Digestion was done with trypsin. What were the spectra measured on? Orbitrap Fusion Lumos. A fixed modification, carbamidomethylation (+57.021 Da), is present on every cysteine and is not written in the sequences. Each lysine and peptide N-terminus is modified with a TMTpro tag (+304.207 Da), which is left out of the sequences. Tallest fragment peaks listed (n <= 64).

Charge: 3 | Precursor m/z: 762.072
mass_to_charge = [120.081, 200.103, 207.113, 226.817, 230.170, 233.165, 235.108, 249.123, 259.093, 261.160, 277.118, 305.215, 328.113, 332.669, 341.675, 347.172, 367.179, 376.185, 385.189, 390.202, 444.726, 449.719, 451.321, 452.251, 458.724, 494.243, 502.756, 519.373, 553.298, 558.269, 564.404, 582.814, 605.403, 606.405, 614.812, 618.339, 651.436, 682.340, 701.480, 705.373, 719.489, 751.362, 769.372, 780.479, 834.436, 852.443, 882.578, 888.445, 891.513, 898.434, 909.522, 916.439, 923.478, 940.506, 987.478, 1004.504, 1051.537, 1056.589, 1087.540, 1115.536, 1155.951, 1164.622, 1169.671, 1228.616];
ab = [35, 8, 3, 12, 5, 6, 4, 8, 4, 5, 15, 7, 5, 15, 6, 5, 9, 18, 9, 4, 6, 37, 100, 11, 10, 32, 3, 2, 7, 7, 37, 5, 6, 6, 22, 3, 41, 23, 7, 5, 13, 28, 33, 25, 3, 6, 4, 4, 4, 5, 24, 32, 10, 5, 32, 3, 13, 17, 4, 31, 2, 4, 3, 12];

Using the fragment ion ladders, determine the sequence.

At charge 3+, a precursor m/z of 762.072 gives a neutral mass of 2283.194 Da.

From the C-terminus, the y series, with water plus one proton (19.018) as its origin:
y1 451.321: +432.303 = K(+304.21)
y2 564.404: +113.083 = L/I
y3 651.436: +87.032 = S
y4 780.479: +129.043 = E
y5 909.522: +129.043 = E
y6 1056.589: +147.067 = F
y7 1169.671: +113.082 = L/I
From the last y ion up to MH+: 1114.53 = a stretch that the mass alone does not identify

b ions, from the N-terminus, starting at a proton (1.007):
b1 452.251: +451.244 = M(+15.99) with the terminal +304.21
b2 553.298: +101.047 = T
b3 682.340: +129.042 = E
b4 769.372: +87.032 = S
b5 916.439: +147.067 = F
b6 987.478: +71.039 = A
b7 1115.536: +128.058 = Q
b8 1228.616: +113.080 = L/I

Matched peptide: M[+15.9949]TESFAQLFEESLK. Calculated mass: 2283.195 Da. The masses do not tell L from I, so that choice is not read from the ladders.

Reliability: 0.99
Ions assigned: 120.081 immonium F, 200.103 AQ internal, 207.113 SF-CO internal, 233.165 LF-CO internal, 235.108 SF internal, 249.123 FE-CO internal, 259.093 EE internal, 261.160 LF internal, 277.118 FE internal, 305.215 cleaved tag, 347.172 FAQ internal, 390.202 LFE internal, 451.321 y1, 452.251 b1, 553.298 b2, 564.404 y2, 618.339 b3-CH4SO, 651.436 y3, 682.340 b3, 705.373 b4-CH4SO, 751.362 b4-H2O, 769.372 b4, 780.479 y4, 852.443 b5-CH4SO, 888.445 a5, 891.513 y5-H2O, 898.434 b5-H2O, 909.522 y5, 916.439 b5, 923.478 b6-CH4SO, 987.478 b6, 1051.537 b7-CH4SO, 1056.589 y6, 1087.540 a7, 1115.536 b7, 1164.622 b8-CH4SO, 1169.671 y7, 1228.616 b8